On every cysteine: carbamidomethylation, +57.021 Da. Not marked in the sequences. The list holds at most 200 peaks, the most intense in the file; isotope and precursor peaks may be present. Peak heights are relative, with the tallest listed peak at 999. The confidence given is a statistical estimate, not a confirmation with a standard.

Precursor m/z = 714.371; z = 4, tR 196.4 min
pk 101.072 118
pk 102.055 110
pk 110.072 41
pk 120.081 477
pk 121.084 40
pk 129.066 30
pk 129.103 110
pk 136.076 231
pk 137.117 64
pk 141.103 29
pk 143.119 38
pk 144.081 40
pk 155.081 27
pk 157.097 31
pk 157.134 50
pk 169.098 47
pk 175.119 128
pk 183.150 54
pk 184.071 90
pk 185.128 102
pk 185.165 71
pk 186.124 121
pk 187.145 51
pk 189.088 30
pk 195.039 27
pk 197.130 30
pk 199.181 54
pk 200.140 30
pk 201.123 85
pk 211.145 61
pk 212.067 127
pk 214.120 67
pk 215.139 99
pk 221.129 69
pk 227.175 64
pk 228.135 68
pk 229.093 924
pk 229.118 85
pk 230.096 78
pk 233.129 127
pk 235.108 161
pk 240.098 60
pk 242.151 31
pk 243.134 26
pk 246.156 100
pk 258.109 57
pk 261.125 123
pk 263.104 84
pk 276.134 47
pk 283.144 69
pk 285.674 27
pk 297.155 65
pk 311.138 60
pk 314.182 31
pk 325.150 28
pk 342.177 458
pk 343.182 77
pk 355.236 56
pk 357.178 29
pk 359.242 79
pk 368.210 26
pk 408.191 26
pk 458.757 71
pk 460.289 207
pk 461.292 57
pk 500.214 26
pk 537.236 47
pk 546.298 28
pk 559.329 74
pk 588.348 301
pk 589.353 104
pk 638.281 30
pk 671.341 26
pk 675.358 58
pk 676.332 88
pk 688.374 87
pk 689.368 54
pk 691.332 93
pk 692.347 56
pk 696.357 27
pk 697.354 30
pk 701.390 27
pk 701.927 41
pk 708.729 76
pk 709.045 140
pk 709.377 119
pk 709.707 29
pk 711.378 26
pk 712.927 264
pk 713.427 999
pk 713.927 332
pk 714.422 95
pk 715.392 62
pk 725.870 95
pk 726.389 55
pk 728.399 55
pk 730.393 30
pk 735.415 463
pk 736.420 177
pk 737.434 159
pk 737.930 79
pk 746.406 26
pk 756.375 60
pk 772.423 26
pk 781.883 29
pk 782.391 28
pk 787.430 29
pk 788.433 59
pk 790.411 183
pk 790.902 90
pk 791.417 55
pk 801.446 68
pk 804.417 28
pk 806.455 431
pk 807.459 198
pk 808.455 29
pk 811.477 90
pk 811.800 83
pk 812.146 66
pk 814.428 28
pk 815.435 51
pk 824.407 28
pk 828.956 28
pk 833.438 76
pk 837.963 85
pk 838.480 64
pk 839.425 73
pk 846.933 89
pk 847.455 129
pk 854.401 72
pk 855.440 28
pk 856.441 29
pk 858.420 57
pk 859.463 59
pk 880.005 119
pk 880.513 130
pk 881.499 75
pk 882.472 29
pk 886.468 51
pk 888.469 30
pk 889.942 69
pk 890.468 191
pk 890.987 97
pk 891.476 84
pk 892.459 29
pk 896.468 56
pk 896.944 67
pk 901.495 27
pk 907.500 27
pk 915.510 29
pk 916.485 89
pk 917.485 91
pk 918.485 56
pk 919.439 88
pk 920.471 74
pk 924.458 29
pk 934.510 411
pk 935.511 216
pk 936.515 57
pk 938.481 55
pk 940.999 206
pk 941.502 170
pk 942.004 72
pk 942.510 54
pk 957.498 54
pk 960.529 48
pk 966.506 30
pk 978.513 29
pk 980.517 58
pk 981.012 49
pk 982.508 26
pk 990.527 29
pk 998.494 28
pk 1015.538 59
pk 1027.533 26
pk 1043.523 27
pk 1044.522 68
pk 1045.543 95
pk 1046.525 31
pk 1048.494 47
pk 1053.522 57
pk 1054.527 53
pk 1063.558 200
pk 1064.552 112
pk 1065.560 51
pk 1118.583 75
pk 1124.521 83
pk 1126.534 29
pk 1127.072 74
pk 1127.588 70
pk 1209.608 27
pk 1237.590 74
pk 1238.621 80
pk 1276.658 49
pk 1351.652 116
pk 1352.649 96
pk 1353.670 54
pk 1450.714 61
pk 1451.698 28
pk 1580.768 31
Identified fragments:
* 175.119 = y1
* 246.156 = y2
* 359.242 = y3
* 460.289 = y4
* 588.348 = y5
* 735.415 = y6
* 368.210 = y6 2+
* 806.455 = y7
* 934.510 = y8
* 1063.558 = y9
* 1276.658 = y11
* 859.463 = y15 2+
* 1127.072 = y20 2+
* 229.093 = b2
* 342.177 = b3
* 285.674 = y5-H2O 2+
* 788.433 = y7-H2O
* 917.485 = y8-NH3
* 458.757 = y8-H2O 2+
* 1045.543 = y9-H2O
* 1046.525 = y9-NH3
* 886.468 = y16-NH3 2+
* 980.517 = y18-NH3 2+
* 212.067 = b2-NH3
* 325.150 = b3-NH3
* 314.182 = a3
* 157.134 = int AI-CO
* 183.150 = int IP-CO
* 185.128 = int AI
* 186.124 = int NV-CO
* 187.145 = int TI-CO
* 189.088 = int TS
* 197.130 = int TI-H2O
* 200.140 = int AK
* 201.123 = int VE-CO
* 211.145 = int IP
* 214.120 = int NV
* 215.139 = int TI
* 228.135 = int NI
* 229.118 = int VE
* 233.129 = int PY-CO
* 240.098 = int EQ-H2O
* 258.109 = int EQ
* 261.125 = int PY
* 276.134 = int FQ
* 283.144 = int YF-CO
* 311.138 = int YF
* 357.178 = int VEQ
* 408.191 = int PYF
* 537.236 = int PYFE
* 638.281 = int PYFET
* 101.072 = imm. Q
* 102.055 = imm. E
* 120.081 = imm. F
* 136.076 = imm. Y
* 121.084 = imm. F M+1
* 230.096 = b2 M+1
* 343.182 = b3 M+1
* 461.292 = y4 M+1
* 589.353 = y5 M+1
* 736.420 = y6 M+1
* 807.459 = y7 M+1
* 918.485 = y8-NH3 M+1
* 935.511 = y8 M+1
* 936.515 = y8 M+2
* 981.012 = y18-NH3 2+ M+1
* 1064.552 = y9 M+1
* 1065.560 = y9 M+2
Candidate: NNIPYFETSAKEAINVEQAFQTIAR
ID confidence: 0.99
Elemental formula: C127H196N34O41
Monoisotopic mass: 2853.4297 Da
Precursor neutral mass: 2853.455 Da

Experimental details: Biological source: Homo sapiens. Recorded for this sample: material: prostate tissue, FFPE radical prostatectomy; extract: whole cell protein extract, FASP digest; method: super-SILAC spike-in, SAX fractionation, Q Exactive. The sample was digested using trypsin. Fragmentation technique: HCD.